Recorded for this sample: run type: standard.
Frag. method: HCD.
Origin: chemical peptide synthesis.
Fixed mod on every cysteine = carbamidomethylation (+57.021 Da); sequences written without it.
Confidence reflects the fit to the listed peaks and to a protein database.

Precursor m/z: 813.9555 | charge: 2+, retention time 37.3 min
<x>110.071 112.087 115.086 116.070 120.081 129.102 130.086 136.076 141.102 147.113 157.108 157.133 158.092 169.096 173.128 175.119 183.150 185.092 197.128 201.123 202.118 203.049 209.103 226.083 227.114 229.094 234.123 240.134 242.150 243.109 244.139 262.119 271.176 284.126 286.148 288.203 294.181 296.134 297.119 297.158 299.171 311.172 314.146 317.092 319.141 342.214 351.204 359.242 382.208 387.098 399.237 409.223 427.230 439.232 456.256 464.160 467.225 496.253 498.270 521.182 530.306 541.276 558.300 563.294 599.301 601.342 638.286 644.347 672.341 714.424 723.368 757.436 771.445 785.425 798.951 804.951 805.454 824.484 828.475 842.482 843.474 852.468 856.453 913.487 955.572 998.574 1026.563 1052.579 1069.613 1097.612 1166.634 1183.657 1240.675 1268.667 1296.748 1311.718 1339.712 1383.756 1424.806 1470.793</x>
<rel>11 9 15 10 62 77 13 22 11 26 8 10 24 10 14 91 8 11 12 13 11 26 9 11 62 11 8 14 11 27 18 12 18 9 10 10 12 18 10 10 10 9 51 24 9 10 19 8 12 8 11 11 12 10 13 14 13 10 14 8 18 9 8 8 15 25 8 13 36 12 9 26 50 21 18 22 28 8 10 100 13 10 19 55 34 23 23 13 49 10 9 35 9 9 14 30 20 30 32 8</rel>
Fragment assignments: 175.119 (y1 +R), 288.203 (y2 +L), 359.242 (y3 +A), 530.306 (y5 +GN), 601.342 (y6 +A), 714.424 (y7 +L), 771.445 (y8 +G), 842.482 (y9 +A), 955.572 (y10 +I), 1069.613 (y11 +N), 1183.657 (y12 +N), 1296.748 (y13 +L), 1383.756 (y14 +S), 244.139 (b2 +SR), 558.300 (b5 +SLN), 672.341 (b6 +N), 785.425 (b7 +I), 856.453 (b8 +A), 913.487 (b9 +G), 1026.563 (b10 +L), 1097.612 (b11 +A), 1268.667 (b13 +GN), 1339.712 (b14 +A), 157.108 (y1-H2O), 158.092 (y1-NH3), 271.176 (y2-NH3), 342.214 (y3-NH3), 456.256 (y4-NH3), 1052.579 (y11-NH3), 1166.634 (y12-NH3), 227.114 (b2-NH3), 314.146 (b3-NH3), 427.230 (b4-NH3), 541.276 (b5-NH3), 644.347 (a6), 757.436 (a7), 998.574 (a10), 1240.675 (a13), 1311.718 (a14), 804.951 (p-H2O²⁺), 805.454 (p-NH3²⁺), 173.128 (int(SL-CO)), 201.123 (int(SL)), 229.094 (int(NN)), 242.150 (int(IAG)), 243.109 (int(AGN)), 299.171 (int(NIA)), 112.087 (imm(R-NH3))
Suggested sequence: SRSLNNIAGLAGNALR (confidence 99%)
Theoretical neutral mass: 1625.8962 Da | Precursor mass error: +0.2 ppm | Cleavages seen: 13 of 15 | Neutral mass: 1625.896 Da | Residues the ladder does not order: S1-R2, G12-N13